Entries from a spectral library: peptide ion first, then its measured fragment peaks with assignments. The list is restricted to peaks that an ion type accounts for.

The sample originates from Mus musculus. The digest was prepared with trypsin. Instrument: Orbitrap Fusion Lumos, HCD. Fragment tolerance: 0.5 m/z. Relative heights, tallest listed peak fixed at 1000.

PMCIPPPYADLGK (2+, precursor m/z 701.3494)
129.11	89 y(1)-H2O
136.09	128 Y immonium
186.14	98 y(2)-H2O
201.05	319 a(2)
229.10	312 b(2)
332.12	814 b(3)
417.16	233 a(4)
445.22	239 b(4)
479.40	127 y(9)++
514.31	81 a(5)
542.29	81 b(5)
763.49	153 y(7)
860.47	305 y(8)
861.46	107 y(8) isotope
939.50	67 y(9)-H2O
957.56	1000 y(9)
958.55	451 y(9) isotope
Confidence: 99%